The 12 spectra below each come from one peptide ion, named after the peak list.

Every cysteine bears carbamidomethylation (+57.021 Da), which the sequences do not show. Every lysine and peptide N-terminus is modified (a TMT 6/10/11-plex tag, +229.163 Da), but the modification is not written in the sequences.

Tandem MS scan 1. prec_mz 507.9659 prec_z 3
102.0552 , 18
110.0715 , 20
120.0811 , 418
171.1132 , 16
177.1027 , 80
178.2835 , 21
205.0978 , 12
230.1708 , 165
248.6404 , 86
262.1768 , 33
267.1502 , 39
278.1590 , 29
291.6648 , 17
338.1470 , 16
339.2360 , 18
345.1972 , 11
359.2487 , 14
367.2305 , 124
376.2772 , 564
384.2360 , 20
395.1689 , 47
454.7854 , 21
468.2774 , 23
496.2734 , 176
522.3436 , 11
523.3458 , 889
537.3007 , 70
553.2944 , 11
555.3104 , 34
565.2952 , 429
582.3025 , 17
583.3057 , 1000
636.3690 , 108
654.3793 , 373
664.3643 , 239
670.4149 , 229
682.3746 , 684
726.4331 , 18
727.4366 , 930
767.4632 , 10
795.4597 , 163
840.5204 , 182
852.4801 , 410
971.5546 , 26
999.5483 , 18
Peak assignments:
* 376.28 = y1+
* 523.35 = y2+
* 262.18 = y2++
* 670.41 = y3+
* 727.44 = y4+
* 840.52 = y5+
* 367.23 = b1+
* 496.27 = b2+
* 248.64 = b2++
* 583.31 = b3+
* 682.37 = b4+
* 795.46 = b5+
* 852.48 = b6+
* 999.55 = b7+
* 359.25 = y1-NH3+
* 565.30 = b3-H2O+
* 664.36 = b4-H2O+
* 339.24 = a1+
* 468.28 = a2+
* 555.31 = a3+
* 654.38 = a4+
* 767.46 = a5+
* 971.55 = a7+
* 171.11 = internal LG
* 177.10 = internal GF-CO
* 205.10 = internal GF
* 102.06 = imm. E
* 110.07 = imm. H
* 120.08 = imm. F
* 230.17 = tag ion
Top hit: HESVLGFFK - 99%
Molecular formula: C67[13C]8H114N14[15N]2O17; Theoretical neutral mass: 1520.8757 Da; Precursor mass error: +0.1 ppm; Share of listed intensity explained: 94%; Protein: Solute carrier family 25 member 45 (Slc25a45, Q8CFJ7); Precursor neutral mass: 1520.876 Da

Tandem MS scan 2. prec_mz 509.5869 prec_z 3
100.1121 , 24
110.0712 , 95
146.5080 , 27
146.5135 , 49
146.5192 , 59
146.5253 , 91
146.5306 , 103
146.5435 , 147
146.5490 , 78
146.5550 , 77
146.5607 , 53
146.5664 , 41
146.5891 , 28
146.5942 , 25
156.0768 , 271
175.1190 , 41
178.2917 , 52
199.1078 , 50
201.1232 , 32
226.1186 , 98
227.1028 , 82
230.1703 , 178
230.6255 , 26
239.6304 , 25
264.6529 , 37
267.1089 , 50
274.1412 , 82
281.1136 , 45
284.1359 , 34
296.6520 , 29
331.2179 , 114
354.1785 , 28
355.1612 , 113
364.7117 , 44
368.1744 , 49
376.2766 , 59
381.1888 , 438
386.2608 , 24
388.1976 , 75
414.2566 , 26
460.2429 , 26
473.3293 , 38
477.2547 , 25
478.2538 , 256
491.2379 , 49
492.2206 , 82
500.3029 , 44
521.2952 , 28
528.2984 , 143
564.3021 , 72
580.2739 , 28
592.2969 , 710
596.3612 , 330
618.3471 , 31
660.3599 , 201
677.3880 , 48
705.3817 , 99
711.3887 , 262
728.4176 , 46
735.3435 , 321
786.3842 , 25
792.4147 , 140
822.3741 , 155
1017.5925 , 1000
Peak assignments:
* 156.08 = y1+
* 284.14 = y2+
* 381.19 = y3+
* 735.34 = y6+
* 368.17 = y6++
* 822.37 = y7+
* 331.22 = b1+
* 478.25 = b2+
* 592.30 = b3+
* 705.38 = b4+
* 792.41 = b5+
* 267.11 = y2-NH3+
* 491.24 = y4-H2O+
* 492.22 = y4-NH3+
* 414.26 = b2-CH4SO+
* 460.24 = b2-H2O+
* 528.30 = b3-CH4SO+
* 728.42 = b5-CH4SO+
* 564.30 = a3+
* 677.39 = a4+
* 199.11 = internal PE-CO
* 201.12 = internal IS
* 226.12 = internal QP
* 227.10 = internal PE
* 354.18 = internal QPQ
* 355.16 = internal PEQ
* 580.27 = internal PEQPQ
* 110.07 = imm. H
* 230.17 = tag ion
Top hit: TM(ox)NISPEQPQH - 99%
Molecular formula: C61[13C]4H104N17[15N]O22S; Theoretical neutral mass: 1525.7398 Da; Precursor mass error: -0.6 ppm; Share of listed intensity explained: 54%; Protein: SEC23-interacting protein (Sec23ip, Q6NZC7); Precursor neutral mass: 1525.739 Da

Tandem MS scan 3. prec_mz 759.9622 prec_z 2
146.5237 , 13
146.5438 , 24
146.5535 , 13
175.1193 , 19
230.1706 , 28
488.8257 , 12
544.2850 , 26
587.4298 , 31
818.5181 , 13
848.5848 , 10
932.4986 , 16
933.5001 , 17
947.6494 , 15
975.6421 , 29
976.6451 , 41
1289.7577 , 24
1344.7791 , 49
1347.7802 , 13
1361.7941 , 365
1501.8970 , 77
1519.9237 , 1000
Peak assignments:
* 175.12 = y1+
* 544.29 = y5+
* 932.50 = y8+
* 587.43 = b1+
* 975.64 = b4+
* 947.65 = a4+
* 230.17 = tag ion
* 933.50 = y8+ isotope
Top hit: KFLQPGSQR - 90%
Molecular formula: C63[13C]8H117N17[15N]2O17; Theoretical neutral mass: 1517.9084 Da; Precursor mass error: +1.0 ppm; Share of listed intensity explained: 10%; Precursor neutral mass: 1517.910 Da

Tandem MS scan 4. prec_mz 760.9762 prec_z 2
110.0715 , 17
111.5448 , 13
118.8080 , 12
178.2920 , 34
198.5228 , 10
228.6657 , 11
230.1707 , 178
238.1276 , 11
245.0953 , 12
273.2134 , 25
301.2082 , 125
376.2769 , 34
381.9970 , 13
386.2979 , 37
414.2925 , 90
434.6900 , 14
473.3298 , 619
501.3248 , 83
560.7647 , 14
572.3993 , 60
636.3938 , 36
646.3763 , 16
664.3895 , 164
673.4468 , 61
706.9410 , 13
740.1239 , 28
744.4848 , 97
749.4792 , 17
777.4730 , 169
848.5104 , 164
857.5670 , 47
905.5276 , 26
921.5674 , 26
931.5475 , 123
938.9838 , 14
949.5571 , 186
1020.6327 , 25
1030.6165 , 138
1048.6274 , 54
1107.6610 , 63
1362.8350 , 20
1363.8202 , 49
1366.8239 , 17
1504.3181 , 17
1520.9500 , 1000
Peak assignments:
* 376.28 = y1+
* 473.33 = y2+
* 572.40 = y3+
* 673.45 = y4+
* 744.48 = y5+
* 857.57 = y6+
* 1020.63 = y7+
* 1107.66 = y8+
* 301.21 = b1+
* 414.29 = b2+
* 501.32 = b3+
* 664.39 = b4+
* 777.47 = b5+
* 848.51 = b6+
* 949.56 = b7+
* 1048.63 = b8+
* 646.38 = b4-H2O+
* 931.55 = b7-H2O+
* 1030.62 = b8-H2O+
* 273.21 = a1+
* 386.30 = a2+
* 636.39 = a4+
* 749.48 = a5+
* 921.57 = a7+
* 1520.95 = precursor+
* 230.17 = tag ion
Top hit: AISYLATVPK - 99%
Molecular formula: C66[13C]8H123N13[15N]2O18; Theoretical neutral mass: 1519.9380 Da; Precursor mass error: -0.1 ppm; Share of listed intensity explained: 91%; Protein: DnaJ homolog subfamily C member 25 (Dnajc25, A2ALW5); Precursor neutral mass: 1519.938 Da

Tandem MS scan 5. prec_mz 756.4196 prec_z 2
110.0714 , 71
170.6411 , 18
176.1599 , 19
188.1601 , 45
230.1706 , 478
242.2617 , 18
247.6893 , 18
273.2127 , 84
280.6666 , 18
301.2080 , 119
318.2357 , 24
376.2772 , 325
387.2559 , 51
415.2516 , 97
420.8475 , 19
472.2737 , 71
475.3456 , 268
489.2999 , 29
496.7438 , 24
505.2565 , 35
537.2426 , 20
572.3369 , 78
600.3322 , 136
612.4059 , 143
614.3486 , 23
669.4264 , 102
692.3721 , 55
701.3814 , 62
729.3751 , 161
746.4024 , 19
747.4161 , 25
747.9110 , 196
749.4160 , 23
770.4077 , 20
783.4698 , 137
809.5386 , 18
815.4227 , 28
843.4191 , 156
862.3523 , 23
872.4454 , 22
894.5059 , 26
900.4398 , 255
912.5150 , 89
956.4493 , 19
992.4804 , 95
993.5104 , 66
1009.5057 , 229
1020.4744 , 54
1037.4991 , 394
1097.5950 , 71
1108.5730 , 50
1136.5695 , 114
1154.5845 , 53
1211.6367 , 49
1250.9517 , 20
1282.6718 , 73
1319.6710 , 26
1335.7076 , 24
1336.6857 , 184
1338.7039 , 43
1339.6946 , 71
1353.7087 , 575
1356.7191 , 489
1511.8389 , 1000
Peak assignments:
* 376.28 = y1+
* 475.35 = y2+
* 612.41 = y3+
* 669.43 = y4+
* 783.47 = y5+
* 912.52 = y6+
* 1097.60 = y8+
* 1211.64 = y9+
* 301.21 = b1+
* 415.25 = b2+
* 472.27 = b3+
* 600.33 = b4+
* 729.38 = b5+
* 843.42 = b6+
* 900.44 = b7+
* 1037.50 = b8+
* 1136.57 = b9+
* 894.51 = y6-H2O+
* 1020.47 = b8-NH3+
* 273.21 = a1+
* 387.26 = a2+
* 572.34 = a4+
* 701.38 = a5+
* 815.42 = a6+
* 872.45 = a7+
* 1009.51 = a8+
* 1108.57 = a9+
* 747.42 = precursor-H2O++
* 747.91 = precursor-NH3++
* 1511.84 = precursor+
* 110.07 = imm. H
* 230.17 = tag ion
Top hit: ANGQENGHVK - 99%
Molecular formula: C58[13C]8H108N18[15N]2O20; Theoretical neutral mass: 1510.8258 Da; Precursor mass error: -0.8 ppm; Share of listed intensity explained: 70%; Protein: Myristoylated alanine-rich C-kinase substrate (Marcks, P26645); Precursor neutral mass: 1510.825 Da

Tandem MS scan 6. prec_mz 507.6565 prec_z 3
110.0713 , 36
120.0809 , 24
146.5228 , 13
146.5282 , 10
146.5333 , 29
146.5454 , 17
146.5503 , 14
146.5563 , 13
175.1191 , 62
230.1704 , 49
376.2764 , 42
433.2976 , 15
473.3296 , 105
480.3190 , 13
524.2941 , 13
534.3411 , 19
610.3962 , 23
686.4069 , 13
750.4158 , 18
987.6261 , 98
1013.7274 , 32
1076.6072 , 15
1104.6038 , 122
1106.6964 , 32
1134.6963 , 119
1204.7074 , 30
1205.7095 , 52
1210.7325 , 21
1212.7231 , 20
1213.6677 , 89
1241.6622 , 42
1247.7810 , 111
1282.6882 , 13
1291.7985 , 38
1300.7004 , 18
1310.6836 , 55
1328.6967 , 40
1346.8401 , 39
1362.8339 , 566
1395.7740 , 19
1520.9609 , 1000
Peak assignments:
* 175.12 = y1+
* 534.34 = y4+
* 750.42 = y6+
* 987.63 = b5+
* 1134.70 = b6+
* 1247.78 = b7+
* 1346.84 = b8+
* 1106.70 = a6+
* 1520.96 = precursor+
* 120.08 = imm. F
* 230.17 = tag ion
Top hit: ALKSEFLVR - 99%
Molecular formula: C65[13C]8H123N15[15N]2O17; Theoretical neutral mass: 1519.9492 Da; Precursor mass error: -1.0 ppm; Share of listed intensity explained: 51%; Precursor neutral mass: 1519.948 Da

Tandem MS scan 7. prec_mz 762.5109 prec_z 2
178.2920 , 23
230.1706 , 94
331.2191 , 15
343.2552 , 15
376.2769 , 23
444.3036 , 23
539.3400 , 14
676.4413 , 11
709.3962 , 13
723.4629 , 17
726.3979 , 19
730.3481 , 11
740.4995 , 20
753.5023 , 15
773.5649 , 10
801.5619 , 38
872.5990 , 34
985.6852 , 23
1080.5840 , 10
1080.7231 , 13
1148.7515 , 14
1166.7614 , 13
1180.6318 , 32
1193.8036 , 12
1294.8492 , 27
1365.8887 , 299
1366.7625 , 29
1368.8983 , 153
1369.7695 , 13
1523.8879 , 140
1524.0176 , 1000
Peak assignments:
* 376.28 = y1+
* 539.34 = y2+
* 723.46 = y4+
* 1080.72 = y5+
* 1193.80 = y6+
* 331.22 = b1+
* 444.30 = b2+
* 801.56 = b3+
* 872.60 = b4+
* 985.69 = b5+
* 1148.75 = b6+
* 773.56 = a3+
* 753.50 = precursor-H2O++
* 1524.02 = precursor+
* 230.17 = tag ion
Top hit: TLKALYK - 90%
Molecular formula: C64[13C]12H129N12[15N]3O16; Theoretical neutral mass: 1523.0055 Da; Precursor mass error: +1.1 ppm; Share of listed intensity explained: 62%; Protein: Phenylalanine-4-hydroxylase (Pah, P16331); Precursor neutral mass: 1523.007 Da

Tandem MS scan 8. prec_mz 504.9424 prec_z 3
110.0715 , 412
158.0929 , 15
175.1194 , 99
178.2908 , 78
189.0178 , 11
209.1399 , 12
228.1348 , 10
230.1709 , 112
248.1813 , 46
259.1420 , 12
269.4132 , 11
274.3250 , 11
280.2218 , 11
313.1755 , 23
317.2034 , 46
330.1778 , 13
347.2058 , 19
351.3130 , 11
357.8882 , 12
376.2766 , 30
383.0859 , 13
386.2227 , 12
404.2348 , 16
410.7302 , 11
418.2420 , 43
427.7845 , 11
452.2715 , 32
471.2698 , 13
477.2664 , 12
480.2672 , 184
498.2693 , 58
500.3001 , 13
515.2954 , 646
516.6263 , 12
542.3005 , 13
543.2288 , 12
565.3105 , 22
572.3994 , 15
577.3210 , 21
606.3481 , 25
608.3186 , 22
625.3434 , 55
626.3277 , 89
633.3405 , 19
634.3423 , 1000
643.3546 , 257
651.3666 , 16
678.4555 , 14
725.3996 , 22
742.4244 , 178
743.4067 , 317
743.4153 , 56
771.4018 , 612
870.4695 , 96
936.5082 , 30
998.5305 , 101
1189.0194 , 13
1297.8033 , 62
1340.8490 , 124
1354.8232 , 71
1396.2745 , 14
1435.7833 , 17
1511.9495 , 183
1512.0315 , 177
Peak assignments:
* 175.12 = y1+
* 347.21 = y3+
* 418.24 = y4+
* 515.30 = y5+
* 643.35 = y6+
* 742.42 = y7+
* 936.51 = y9+
* 317.20 = b1+
* 480.27 = b2+
* 577.32 = b3+
* 634.34 = b4+
* 771.40 = b5+
* 870.47 = b6+
* 998.53 = b7+
* 158.09 = y1-NH3+
* 330.18 = y3-NH3+
* 498.27 = y5-NH3+
* 625.34 = y6-H2O+
* 626.33 = y6-NH3+
* 313.18 = y6-H2O++
* 725.40 = y7-NH3+
* 452.27 = a2+
* 606.35 = a4+
* 743.41 = a5+
* 228.13 = internal VQ
* 110.07 = imm. H
* 230.17 = tag ion
Top hit: SYPGHVQPATAR - 99%
Molecular formula: C64[13C]4H106N19[15N]O19; Theoretical neutral mass: 1511.8048 Da; Precursor mass error: +0.4 ppm; Share of listed intensity explained: 79%; Protein: Protein Hook homolog 3 (Hook3, Q8BUK6); Precursor neutral mass: 1511.805 Da

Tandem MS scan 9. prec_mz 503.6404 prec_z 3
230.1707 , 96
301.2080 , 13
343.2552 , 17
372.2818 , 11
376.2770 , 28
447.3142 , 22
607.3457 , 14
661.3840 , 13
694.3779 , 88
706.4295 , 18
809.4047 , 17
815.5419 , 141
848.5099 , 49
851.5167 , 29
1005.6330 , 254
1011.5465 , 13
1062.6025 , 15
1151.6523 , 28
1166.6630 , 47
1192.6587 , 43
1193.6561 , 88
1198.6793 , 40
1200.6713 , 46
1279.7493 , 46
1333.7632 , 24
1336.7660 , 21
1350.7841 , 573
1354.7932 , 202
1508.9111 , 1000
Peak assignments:
* 376.28 = y1+
* 447.31 = y2+
* 607.35 = y3+
* 694.38 = y4+
* 809.40 = y5+
* 1166.66 = y6+
* 343.26 = b1+
* 815.54 = b3+
* 1062.60 = b5+
* 1508.91 = precursor+
* 230.17 = tag ion
Top hit: IKDSCAK - 90%
Molecular formula: C57[13C]12H120N13[15N]3O18S; Theoretical neutral mass: 1507.9001 Da; Precursor mass error: -0.5 ppm; Share of listed intensity explained: 50%; Protein: Sorting nexin-5 (Snx5, Q9D8U8); Precursor neutral mass: 1507.899 Da

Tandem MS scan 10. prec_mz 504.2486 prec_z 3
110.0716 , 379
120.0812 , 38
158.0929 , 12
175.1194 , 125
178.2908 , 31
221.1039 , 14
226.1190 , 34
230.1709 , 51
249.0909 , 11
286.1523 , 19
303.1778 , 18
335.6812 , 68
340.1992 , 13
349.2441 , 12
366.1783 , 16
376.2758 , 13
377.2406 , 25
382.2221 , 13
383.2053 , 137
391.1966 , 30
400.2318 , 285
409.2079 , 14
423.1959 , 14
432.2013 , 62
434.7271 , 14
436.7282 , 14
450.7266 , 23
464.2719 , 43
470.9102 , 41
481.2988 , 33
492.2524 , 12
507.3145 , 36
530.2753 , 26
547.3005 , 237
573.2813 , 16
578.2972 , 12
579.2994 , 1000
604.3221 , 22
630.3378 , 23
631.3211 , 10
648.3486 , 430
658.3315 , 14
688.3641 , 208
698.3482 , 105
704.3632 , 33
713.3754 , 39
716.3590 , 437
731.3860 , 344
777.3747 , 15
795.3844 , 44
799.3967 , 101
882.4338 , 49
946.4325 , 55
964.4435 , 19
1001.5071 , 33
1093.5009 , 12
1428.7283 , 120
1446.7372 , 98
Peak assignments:
* 175.12 = y1+
* 303.18 = y2+
* 400.23 = y3+
* 547.30 = y4+
* 648.35 = y5+
* 795.38 = y6+
* 377.24 = b1+
* 464.27 = b2+
* 579.30 = b3+
* 716.36 = b4+
* 432.20 = b5++
* 964.44 = b6+
* 158.09 = y1-NH3+
* 286.15 = y2-NH3+
* 382.22 = y3-H2O+
* 383.21 = y3-NH3+
* 530.28 = y4-NH3+
* 630.34 = y5-H2O+
* 631.32 = y5-NH3+
* 731.39 = y6-CH4SO+
* 777.37 = y6-H2O+
* 698.35 = b4-H2O+
* 799.40 = b5-CH4SO+
* 423.20 = b5-H2O++
* 946.43 = b6-H2O+
* 1093.50 = b7-H2O+
* 349.24 = a1+
* 688.36 = a4+
* 226.12 = internal PQ
* 249.09 = internal M(ox)T
* 110.07 = imm. H
* 120.08 = imm. F
* 230.17 = tag ion
Top hit: FSDHM(ox)TFPQR - 99%
Molecular formula: C64[13C]4H100N17[15N]O19S; Theoretical neutral mass: 1509.7237 Da; Precursor mass error: +0.2 ppm; Share of listed intensity explained: 84%; Precursor neutral mass: 1509.724 Da

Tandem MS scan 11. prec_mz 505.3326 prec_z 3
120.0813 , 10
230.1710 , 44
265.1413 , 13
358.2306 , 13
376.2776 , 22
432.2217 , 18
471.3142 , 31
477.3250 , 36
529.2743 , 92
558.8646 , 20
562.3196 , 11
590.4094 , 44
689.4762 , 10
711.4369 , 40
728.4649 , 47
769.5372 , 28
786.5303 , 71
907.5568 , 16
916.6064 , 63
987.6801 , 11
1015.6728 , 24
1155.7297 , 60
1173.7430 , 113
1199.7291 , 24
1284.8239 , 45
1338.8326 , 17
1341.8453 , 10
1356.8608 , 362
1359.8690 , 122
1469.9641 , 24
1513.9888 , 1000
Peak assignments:
* 376.28 = y1+
* 477.33 = y2+
* 590.41 = y3+
* 689.48 = y4+
* 786.53 = y5+
* 358.23 = b2+
* 471.31 = b3+
* 728.46 = b5+
* 711.44 = b5-NH3+
* 907.56 = b7-NH3+
* 1513.99 = precursor+
* 230.17 = tag ion
Top hit: GALTRPVLTK - 90%
Molecular formula: C63[13C]8H126N16[15N]2O17; Theoretical neutral mass: 1512.9757 Da; Precursor mass error: +0.2 ppm; Share of listed intensity explained: 56%; Protein: Chromatin target of PRMT1 protein (Chtop, Q9CY57); Precursor neutral mass: 1512.976 Da

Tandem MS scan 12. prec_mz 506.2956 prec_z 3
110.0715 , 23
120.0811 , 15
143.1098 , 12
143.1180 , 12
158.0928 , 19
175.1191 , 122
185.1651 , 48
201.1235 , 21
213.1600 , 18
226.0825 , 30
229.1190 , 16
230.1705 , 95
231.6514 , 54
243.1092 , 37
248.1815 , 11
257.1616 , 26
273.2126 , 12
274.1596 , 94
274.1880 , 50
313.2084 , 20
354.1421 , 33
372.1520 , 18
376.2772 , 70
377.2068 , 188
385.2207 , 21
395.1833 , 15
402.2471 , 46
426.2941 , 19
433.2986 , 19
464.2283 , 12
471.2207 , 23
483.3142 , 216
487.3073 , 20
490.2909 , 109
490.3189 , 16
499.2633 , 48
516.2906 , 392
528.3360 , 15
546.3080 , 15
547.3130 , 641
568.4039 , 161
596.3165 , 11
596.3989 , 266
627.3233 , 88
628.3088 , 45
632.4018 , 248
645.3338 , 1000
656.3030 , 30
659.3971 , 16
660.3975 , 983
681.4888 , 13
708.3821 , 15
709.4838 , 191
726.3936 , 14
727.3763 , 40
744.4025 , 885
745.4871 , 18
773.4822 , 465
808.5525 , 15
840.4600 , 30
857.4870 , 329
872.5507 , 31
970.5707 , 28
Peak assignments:
* 175.12 = y1+
* 274.19 = y2+
* 402.25 = y3+
* 516.29 = y4+
* 645.33 = y5+
* 744.40 = y6+
* 857.49 = y7+
* 970.57 = y8+
* 377.21 = b1+
* 490.29 = b2+
* 547.31 = b3+
* 660.40 = b4+
* 773.48 = b5+
* 872.55 = b6+
* 158.09 = y1-NH3+
* 257.16 = y2-NH3+
* 385.22 = y3-NH3+
* 499.26 = y4-NH3+
* 627.32 = y5-H2O+
* 628.31 = y5-NH3+
* 726.39 = y6-H2O+
* 727.38 = y6-NH3+
* 840.46 = y7-NH3+
* 426.29 = b2-CH4SO+
* 483.31 = b3-CH4SO+
* 596.40 = b4-CH4SO+
* 709.48 = b5-CH4SO+
* 808.55 = b6-CH4SO+
* 632.40 = a4+
* 745.49 = a5+
* 185.17 = internal LV-CO
* 201.12 = internal VE-CO
* 213.16 = internal LV
* 229.12 = internal VE
* 243.11 = internal NQ
* 354.14 = internal ENQ-H2O
* 372.15 = internal ENQ
* 471.22 = internal VENQ
* 230.17 = tag ion
Top hit: M(ox)LGILVENQVR - 99%
Molecular formula: C63[13C]4H118N17[15N]O19S; Theoretical neutral mass: 1515.8646 Da; Precursor mass error: +0.3 ppm; Share of listed intensity explained: 91%; Protein: D-glutamate cyclase, mitochondrial (Dglucy, Q8BH86); Precursor neutral mass: 1515.865 Da

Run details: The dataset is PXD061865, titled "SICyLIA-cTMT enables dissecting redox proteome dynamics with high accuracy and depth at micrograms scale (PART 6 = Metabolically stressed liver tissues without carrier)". The material is from Mus musculus. This study develops SICyLIA-TMT, which labels reduced and reversibly oxidized cysteines with light and heavy iodoacetamide and multiplexes samples with TMT, to quantify cysteine oxidation and protein levels together. This part measures liver tissue from leptin-deficient obese ob/ob mice and lean wild-type mice without a carrier channel, with all samples mixed in one TMT set. The sample: strain: C57BL/6J background; material: liver; tmt channels: wild type and ob/ob mouse livers. Digestion was done with trypsin. Spectra from Orbitrap Fusion Lumos. Multiply charged fragments may be listed at their singly charged m/z, since the data were charge-deconvoluted.